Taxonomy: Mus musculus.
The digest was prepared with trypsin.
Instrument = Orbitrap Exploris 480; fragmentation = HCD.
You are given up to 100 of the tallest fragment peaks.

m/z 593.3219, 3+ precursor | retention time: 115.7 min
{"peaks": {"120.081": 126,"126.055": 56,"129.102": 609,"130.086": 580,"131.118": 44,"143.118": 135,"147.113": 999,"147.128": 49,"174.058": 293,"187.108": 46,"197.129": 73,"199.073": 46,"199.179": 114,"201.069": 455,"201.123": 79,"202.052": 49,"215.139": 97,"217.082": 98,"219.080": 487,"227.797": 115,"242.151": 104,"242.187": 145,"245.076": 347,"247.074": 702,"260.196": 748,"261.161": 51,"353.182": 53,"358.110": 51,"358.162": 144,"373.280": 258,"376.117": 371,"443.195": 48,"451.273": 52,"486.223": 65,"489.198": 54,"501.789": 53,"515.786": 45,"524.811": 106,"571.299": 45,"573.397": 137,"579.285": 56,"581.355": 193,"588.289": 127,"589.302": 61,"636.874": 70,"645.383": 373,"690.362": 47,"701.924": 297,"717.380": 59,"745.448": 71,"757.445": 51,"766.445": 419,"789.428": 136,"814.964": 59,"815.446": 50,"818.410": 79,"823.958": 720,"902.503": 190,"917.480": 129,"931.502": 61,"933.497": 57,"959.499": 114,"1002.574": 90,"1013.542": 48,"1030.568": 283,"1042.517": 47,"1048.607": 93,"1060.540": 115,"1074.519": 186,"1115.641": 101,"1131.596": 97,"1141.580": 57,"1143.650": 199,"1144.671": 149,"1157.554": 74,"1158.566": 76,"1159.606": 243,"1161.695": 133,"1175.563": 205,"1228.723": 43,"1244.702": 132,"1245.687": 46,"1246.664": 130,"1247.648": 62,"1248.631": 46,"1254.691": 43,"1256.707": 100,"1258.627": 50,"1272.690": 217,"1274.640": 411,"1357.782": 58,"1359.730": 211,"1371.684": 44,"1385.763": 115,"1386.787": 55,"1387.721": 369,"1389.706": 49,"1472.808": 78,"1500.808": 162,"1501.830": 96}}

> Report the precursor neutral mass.
The expression (m/z − 1.00728) × 3 evaluates to 1776.944 Da.

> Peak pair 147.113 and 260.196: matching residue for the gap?
Subtraction gives 113.083, which matches the residue mass of leucine or isoleucine (L/I) (113.084).

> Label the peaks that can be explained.
120.08 [imm(F)], 129.10 [y1-18], 130.09 [y1-17], 147.11 [y1], 199.07 [int(DT-18)], 201.12 [int(TV)], 217.08 [int(DT)], 219.08 [a2], 242.15 [int(LQ)], 242.19 [y2-18], 245.08 [int(DE)], 247.07 [b2], 260.20 [y2], 261.16 [int(LF)], 358.11 [b3-18], 358.16 [int(DEL)], 373.28 [y3], 376.12 [b3], 451.27 [y8^2], 489.20 [b4], 524.81 [y9^2], 573.40 [y5], 581.36 [y10^2], 636.87 [y11-17^2], 645.38 [y11^2], 701.92 [y12^2], 745.45 [y7], 757.45 [y13-18^2], 766.45 [y13^2], 815.45 [y14-17^2], 823.96 [y14^2], 1048.61 [y9], 1144.67 [y10-17], 1161.70 [y10]

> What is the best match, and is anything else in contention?
MDELQLFRGDTVLLK 99%

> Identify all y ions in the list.
y1, y2, y3, y5, y7, y8, y9, y10, y11, y12, y13 and y14.

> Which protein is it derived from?
Transitional endoplasmic reticulum ATPase (Vcp, Q01853), residues 46 to 60.

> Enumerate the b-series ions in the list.
b2, b3 and b4.

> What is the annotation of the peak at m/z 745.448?
The ion at m/z 745.448 is y7, corresponding to the last 7 residues (GDTVLLK), charge 1+.